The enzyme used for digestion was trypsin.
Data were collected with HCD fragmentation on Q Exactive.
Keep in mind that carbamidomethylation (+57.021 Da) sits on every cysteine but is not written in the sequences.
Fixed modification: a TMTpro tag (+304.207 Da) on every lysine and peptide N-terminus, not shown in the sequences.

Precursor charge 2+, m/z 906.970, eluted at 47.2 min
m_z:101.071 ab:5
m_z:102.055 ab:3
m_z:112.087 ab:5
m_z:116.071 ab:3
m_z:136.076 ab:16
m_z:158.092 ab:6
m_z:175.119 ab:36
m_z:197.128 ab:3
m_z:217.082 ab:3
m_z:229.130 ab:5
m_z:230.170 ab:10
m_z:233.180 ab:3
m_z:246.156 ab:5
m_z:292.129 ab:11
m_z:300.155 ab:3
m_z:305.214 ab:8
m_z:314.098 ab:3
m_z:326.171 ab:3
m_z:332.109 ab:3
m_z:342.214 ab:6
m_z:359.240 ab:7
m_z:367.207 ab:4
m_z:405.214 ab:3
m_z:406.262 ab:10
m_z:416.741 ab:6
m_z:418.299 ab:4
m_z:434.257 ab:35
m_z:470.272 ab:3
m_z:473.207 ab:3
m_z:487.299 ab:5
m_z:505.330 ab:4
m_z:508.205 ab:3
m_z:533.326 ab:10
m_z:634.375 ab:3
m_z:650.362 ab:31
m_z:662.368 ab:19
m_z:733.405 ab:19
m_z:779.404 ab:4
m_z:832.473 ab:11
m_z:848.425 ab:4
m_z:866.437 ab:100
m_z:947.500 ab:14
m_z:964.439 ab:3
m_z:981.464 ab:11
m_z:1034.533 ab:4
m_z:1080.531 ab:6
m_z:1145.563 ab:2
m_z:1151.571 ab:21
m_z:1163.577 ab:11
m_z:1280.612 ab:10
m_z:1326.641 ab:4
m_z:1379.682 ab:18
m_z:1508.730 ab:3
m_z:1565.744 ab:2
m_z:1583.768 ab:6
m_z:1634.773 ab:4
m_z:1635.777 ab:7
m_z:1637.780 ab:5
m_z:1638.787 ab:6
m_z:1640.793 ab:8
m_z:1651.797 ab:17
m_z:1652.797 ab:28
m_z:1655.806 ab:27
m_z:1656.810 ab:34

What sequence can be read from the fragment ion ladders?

Neutral mass 1811.925 Da (precursor m/z 906.970, 2+).

The y ladder begins at 19.018 (water plus a proton) and is read from the C-terminus:
y1 175.119: +156.101 = R
y2 246.156: +71.037 = A
y3 359.240: +113.084 = L/I
y4 487.299: +128.059 = Q
y5 650.362: +163.063 = Y
y6 779.404: +129.042 = E
y7 866.437: +87.033 = S
y8 981.464: +115.027 = D
y9 1080.531: +99.067 = V
y10 1151.571: +71.040 = A
y11 1280.612: +129.041 = E
y12 1379.682: +99.070 = V
Between the last y ion and the whole peptide (MH+): 433.25 = E with the terminal +304.21

The b series is read from the N-terminus and starts from a proton (1.007):
b1 434.257: +433.250 = E with the terminal +304.21
b2 533.326: +99.069 = V
b3 662.368: +129.042 = E
b4 733.405: +71.037 = A
b5 832.473: +99.068 = V
b6 947.500: +115.027 = D
b7 1034.533: +87.033 = S
b8 1163.577: +129.044 = E
b9 1326.641: +163.064 = Y

The peptide matched here is EVEAVDSEYQLAR; its mass is calculated as 1811.923 Da. The ladders do not distinguish L from I.

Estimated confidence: high
What each peak is:
101.071,immonium Q
102.055,immonium E
112.087,immonium R-NH3
136.076,immonium Y
158.092,y1-NH3
175.119,y1
217.082,internal SE
229.130,y2-NH3
246.156,y2
292.129,internal YQ
300.155,internal VEA
305.214,whole tag
314.098,internal DSE-H2O
332.109,internal DSE
342.214,y3-NH3
359.240,y3
405.214,internal YQL
406.262,a1
434.257,b1
470.272,y4-NH3
487.299,y4
505.330,a2
508.205,internal SEYQ
533.326,b2
634.375,a3
650.362,y5
662.368,b3
733.405,b4
779.404,y6
832.473,b5
848.425,y7-H2O
866.437,y7
947.500,b6
964.439,y8-NH3
981.464,y8
1034.533,b7
1080.531,y9
1145.563,b8-H2O
1151.571,y10
1163.577,b8
1280.612,y11
1326.641,b9
1379.682,y12